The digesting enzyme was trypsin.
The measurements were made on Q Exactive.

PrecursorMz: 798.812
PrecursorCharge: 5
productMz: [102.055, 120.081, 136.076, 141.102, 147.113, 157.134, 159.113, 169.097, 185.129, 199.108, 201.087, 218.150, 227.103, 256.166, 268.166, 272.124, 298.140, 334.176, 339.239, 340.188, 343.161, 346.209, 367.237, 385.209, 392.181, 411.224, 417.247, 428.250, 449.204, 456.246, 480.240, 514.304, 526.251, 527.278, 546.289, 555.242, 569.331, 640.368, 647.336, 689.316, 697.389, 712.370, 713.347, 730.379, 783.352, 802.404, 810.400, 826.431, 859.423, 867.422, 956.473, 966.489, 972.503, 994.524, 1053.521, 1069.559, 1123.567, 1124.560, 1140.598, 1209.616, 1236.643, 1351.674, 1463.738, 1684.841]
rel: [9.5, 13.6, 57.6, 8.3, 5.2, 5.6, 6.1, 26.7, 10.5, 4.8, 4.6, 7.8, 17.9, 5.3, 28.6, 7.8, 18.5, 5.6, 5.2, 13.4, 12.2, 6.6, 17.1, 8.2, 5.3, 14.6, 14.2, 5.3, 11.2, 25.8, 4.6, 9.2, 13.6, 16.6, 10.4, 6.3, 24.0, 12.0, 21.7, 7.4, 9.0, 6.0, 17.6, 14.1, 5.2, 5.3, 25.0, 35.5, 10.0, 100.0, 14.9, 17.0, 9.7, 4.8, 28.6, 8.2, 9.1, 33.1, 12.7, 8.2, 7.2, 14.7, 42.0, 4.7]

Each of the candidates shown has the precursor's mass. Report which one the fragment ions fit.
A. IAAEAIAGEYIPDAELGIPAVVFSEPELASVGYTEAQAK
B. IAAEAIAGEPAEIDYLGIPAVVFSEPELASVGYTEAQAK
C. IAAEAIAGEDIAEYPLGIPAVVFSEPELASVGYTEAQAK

Chosen: B (IAAEAIAGEPAEIDYLGIPAVVFSEPELASVGYTEAQAK). Compare the matched b and y ions: 21 for A, 25 for B and 21 for C.

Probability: 99%
Peaks accounted for:
imm E 102.06
imm F 120.08
imm Y 136.08
int. PA-28 141.10
y1 147.11
a2 157.13
int. PA 169.10
b2 185.13
int. EP-28 199.11
int. AE 201.09
y2 218.15
int. EP 227.10
b3 256.17
int. GIP 268.17
int. AAE 272.12
int. EPA 298.14
int. YLG 334.18
int. PEL 340.19
int. AAEA 343.16
y3 346.21
int. PAVV 367.24
b4 385.21
int. IDY 392.18
int. PAEI 411.22
y4 417.25
a5 428.25
int. DYLG 449.20
b5 456.25
int. PAVVF 514.30
int. PAEID 526.25
y5 546.29
b6 569.33
b7 640.37
y6 647.34
int. PAEIDY 689.32
b8 697.39
y7 810.40
b9 826.43
y8 867.42
y9 966.49
b11 994.52
y10 1053.52
b12 1123.57
y11 1124.56
b13 1236.64
b14 1351.67
y14 1463.74
b17 1684.84